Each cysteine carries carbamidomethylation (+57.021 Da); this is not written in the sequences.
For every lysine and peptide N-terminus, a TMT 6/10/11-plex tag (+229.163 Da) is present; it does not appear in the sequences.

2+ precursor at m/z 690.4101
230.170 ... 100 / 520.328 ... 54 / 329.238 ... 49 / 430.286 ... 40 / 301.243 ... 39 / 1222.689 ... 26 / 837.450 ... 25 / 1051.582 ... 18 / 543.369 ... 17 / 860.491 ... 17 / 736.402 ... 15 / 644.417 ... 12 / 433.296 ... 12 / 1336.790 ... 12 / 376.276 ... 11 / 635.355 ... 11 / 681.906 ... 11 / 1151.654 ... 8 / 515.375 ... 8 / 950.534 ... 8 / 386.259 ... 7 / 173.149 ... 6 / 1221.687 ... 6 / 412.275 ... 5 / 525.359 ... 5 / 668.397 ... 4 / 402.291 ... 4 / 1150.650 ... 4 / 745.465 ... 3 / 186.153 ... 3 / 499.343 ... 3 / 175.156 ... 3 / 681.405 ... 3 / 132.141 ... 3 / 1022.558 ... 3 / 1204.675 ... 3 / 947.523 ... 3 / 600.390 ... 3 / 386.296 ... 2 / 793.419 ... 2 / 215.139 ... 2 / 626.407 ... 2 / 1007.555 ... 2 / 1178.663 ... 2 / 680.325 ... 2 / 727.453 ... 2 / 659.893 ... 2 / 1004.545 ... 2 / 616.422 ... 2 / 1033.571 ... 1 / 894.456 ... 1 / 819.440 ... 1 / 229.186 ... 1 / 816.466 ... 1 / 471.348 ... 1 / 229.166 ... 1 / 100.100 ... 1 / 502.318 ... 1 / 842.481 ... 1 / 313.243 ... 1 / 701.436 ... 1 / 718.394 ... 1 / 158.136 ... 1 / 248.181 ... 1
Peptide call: VTITTDSGK
Assignment confidence: near certain
Mass error: -1.2 ppm
Explained intensity: 79%
Bond coverage: 8 of 8
Precursor neutral mass: 1378.806 Da
Residues the ladder does not order: none
Annotation: 230.170 = tag ion, 520.328 = y3, 329.238 = b1, 430.286 = b2, 301.243 = a1, 837.450 = y6, 1051.582 = y8, 543.369 = b3, 860.491 = b6, 736.402 = y5, 644.417 = b4, 433.296 = y2, 376.276 = y1, 635.355 = y4, 515.375 = a3, 950.534 = y7, 412.275 = b2-H2O, 525.359 = b3-H2O, 402.291 = a2, 745.465 = b5, 681.405 = p-H2O++, 947.523 = b7, 215.139 = internal-TI, 626.407 = b4-H2O, 727.453 = b5-H2O, 1004.545 = b8, 616.422 = a4, 1033.571 = y8-H2O, 819.440 = y6-H2O, 502.318 = y3-H2O, 842.481 = b6-H2O, 718.394 = y5-H2O

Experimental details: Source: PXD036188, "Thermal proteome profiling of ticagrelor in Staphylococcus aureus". Taxonomy: Staphylococcus aureus. Recorded for this sample: tmt mix: ticagrelor doses and temperatures (2D thermal proteome profiling). Proteolysis was carried out with trypsin. Mass spectrometer used: Q Exactive.